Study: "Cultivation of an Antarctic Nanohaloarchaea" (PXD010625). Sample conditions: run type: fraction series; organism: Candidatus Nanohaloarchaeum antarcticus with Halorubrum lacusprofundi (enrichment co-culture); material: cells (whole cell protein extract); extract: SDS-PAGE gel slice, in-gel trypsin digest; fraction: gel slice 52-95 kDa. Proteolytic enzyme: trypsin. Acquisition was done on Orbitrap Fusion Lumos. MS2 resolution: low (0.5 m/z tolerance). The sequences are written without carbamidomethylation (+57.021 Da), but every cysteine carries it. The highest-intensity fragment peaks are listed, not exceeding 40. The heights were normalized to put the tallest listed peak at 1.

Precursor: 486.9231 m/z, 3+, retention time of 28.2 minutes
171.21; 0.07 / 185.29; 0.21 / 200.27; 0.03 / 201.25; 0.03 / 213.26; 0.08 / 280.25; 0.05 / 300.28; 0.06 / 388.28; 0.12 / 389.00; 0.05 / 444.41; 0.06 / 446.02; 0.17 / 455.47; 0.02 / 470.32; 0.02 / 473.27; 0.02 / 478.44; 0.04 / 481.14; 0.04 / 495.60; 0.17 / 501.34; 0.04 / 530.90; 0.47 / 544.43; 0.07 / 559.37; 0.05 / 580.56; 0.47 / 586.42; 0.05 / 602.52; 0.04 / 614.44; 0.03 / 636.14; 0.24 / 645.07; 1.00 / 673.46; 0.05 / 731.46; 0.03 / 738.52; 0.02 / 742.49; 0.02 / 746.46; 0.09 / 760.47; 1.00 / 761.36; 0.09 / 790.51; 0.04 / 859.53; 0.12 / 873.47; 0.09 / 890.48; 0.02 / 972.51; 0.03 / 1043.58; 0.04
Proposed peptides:
1. GIEVAVDTDDRIR (confidence 99%)
Modifications: none | Calculated mass: 1457.7474 Da | Matched intensity: 60% | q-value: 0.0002 | Neutral mass: 1457.747 Da | Stretches of unproven order: G1-I2, T8-D9, I12-R13
Explained peaks:
- y11++, 645.07
- y9++, 530.90
- y10++, 580.56
- y11-H2O++, 636.14
- y8++, 495.60
- y7++, 446.02
- y6++, 388.28
- y7-NH3, 873.47
- b2, 171.21
- b3, 300.28
- y3, 444.41
- y4++, 280.25
- b11++, 586.42
- y4, 559.37
- precursor-H2O+++, 481.14
- y9-NH3, 1043.58
- y8-NH3, 972.51
- y7, 890.48
- b5, 470.32